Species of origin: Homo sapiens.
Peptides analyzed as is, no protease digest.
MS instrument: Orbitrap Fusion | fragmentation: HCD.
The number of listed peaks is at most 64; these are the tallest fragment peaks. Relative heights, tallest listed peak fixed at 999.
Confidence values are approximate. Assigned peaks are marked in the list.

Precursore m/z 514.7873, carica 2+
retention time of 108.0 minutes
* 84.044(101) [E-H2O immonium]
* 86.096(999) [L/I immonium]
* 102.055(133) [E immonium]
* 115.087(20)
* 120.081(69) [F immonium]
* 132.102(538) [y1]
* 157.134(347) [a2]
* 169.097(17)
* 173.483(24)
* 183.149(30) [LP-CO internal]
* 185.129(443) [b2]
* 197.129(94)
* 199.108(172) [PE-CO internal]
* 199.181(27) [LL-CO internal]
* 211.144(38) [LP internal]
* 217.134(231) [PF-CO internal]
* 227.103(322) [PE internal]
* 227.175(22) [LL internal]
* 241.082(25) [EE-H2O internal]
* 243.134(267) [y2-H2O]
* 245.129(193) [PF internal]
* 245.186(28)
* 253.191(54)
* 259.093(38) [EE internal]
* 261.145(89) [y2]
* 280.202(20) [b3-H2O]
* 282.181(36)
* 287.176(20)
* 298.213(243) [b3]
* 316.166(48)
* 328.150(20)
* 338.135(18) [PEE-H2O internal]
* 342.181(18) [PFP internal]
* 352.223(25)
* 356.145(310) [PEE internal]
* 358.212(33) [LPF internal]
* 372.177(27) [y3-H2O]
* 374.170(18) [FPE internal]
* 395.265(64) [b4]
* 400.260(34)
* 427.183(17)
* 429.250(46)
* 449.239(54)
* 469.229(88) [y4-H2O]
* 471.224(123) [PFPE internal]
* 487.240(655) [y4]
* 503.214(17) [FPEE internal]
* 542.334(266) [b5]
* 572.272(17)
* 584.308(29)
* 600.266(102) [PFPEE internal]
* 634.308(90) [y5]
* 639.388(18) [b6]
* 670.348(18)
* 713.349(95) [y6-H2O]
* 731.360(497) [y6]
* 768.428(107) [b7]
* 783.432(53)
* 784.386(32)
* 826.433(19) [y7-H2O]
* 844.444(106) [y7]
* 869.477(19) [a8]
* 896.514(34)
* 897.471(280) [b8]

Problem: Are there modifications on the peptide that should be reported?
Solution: No, there is none to report.

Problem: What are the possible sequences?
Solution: ALLPFPEEL
Reliability: 99%

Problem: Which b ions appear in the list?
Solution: b2, b3, b4, b5, b6, b7 and b8.

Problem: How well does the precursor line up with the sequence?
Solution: The m/z calculates to 514.7868, so the error is +1.0 ppm.

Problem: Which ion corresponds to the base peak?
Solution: m/z 86.096, ion L/I immonium, the immonium ion of leucine or isoleucine.